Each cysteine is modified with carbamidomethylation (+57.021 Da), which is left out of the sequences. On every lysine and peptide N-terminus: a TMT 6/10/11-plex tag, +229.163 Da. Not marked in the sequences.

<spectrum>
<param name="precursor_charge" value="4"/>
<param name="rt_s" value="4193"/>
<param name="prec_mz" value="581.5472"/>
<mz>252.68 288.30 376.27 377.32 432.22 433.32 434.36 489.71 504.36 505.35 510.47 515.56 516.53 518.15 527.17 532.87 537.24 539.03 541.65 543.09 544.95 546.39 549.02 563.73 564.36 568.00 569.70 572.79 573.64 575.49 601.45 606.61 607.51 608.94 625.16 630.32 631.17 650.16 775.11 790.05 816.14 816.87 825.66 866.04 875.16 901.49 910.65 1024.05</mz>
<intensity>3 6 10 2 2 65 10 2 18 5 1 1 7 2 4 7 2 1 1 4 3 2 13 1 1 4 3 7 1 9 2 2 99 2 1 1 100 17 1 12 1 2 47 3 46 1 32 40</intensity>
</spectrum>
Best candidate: ELFQT(+79.97)PGHTEEAVAAGK
Certainty: probable, 85%
Next best: ELFQTPGHT(+79.97)EEAVAAGK [unlikely, 5%]
PTMs: phosphorylation on T5
Calculated mass: 2322.1663 Da
Precursor error: -2.8 ppm
Intensity explained: 47%
Bonds covered: 7 of 16
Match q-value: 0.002
Protein match: Proliferation marker protein Ki-67 (MKI67, P46013)
Taxon: Homo sapiens
Precursor neutral mass: 2322.160 Da
Ions assigned, assuming the first: y(3)++ = 252.68, y(4)++ = 288.30, y(1) = 376.27, y(1) M+1 = 377.32, y(2) = 433.32, y(2) M+1 = 434.36, y(3) = 504.36, y(3) M+1 = 505.35, y(4) = 575.49, y(11)++ = 650.16, b(11)++ = 790.05, b(12)++ = 825.66, b(13)-H2O++ = 866.04, b(13)++ = 875.16, b(14)++ = 910.65

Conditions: The sample material stems from Homo sapiens. Experimental condition: strain: HEK293T; material: cells; extract: phosphopeptide enrichment (Fe-NTA); fraction: 5. Digestion of the proteins employed trypsin. Instrument: Orbitrap Fusion Lumos (fragmentation by CID). Fragments were measured at unit resolution, so match them within 0.5 m/z.